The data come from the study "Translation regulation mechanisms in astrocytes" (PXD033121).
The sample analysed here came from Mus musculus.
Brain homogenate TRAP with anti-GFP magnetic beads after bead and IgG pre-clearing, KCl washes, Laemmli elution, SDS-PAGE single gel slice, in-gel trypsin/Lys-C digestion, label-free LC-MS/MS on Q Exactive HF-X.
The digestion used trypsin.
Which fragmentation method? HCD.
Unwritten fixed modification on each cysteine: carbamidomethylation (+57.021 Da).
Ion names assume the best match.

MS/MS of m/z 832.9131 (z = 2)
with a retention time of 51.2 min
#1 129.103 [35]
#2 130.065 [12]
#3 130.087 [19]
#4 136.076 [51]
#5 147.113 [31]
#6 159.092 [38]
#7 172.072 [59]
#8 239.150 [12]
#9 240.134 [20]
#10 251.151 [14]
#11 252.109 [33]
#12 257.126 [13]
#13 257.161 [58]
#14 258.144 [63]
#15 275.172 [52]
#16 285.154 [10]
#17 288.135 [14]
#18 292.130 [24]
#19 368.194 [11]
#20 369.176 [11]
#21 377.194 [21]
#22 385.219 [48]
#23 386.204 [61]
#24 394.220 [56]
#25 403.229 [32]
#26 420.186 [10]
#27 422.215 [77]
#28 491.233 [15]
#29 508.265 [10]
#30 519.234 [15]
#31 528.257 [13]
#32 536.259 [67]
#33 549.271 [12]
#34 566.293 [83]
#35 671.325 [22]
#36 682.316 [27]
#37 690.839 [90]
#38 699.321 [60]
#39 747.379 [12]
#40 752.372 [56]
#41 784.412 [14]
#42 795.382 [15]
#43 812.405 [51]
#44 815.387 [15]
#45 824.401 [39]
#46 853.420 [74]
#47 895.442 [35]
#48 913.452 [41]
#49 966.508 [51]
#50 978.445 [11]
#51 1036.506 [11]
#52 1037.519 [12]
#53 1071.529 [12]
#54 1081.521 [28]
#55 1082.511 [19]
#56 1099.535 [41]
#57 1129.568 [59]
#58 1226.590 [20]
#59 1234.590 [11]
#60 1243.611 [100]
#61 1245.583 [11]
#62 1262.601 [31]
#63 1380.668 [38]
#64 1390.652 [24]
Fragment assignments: 147.113 y1 +K | 275.172 y2 +Q | 403.229 y3 +Q | 566.293 y4 +Y | 752.372 y5 +W | 853.420 y6 +T | 966.508 y7 +L | 1129.568 y8 +Y | 1243.611 y9 +N | 1380.668 y10 +H | 690.839 y10^2 | 747.379 y11^2 +I | 172.072 b2 +GN | 285.154 b3 +I | 422.215 b4 +H | 536.259 b5 +N | 699.321 b6 +Y | 812.405 b7 +L | 913.452 b8 +T | 1099.535 b9 +W | 1262.601 b10 +Y | 1390.652 b11 +Q | 129.103 y1-H2O | 130.087 y1-NH3 | 258.144 y2-NH3 | 385.219 y3-H2O | 386.204 y3-NH3 | 549.271 y4-NH3 | 1226.590 y9-NH3 | 519.234 b5-NH3 | 795.382 b7-NH3 | 895.442 b8-H2O | 1081.521 b9-H2O | 1082.511 b9-NH3 | 257.161 a3 | 394.220 a4 | 508.265 a5 | 671.325 a6 | 784.412 a7 | 824.401 p-NH3^2 | 251.151 internal IH | 252.109 internal HN | 257.126 internal QQ | 288.135 internal TW | 292.130 internal YQ | 420.186 internal YQQ | 528.257 internal IHNY | 136.076 imm Y | 159.092 imm W
Proposed peptide: GNIHNYLTWYQQK
Conf.: 99%
Molecular formula: C77H109N21O21
Mass error: +0.6 ppm
Explained intensity: 90%
Backbone bonds with an ion: 11 of 12
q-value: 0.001
Protein match: LC protein (LC, A0A0C6EL31)
Protein positions: 47-59
Taxon: Mus musculus
Peptide ends: one end was not made by the enzyme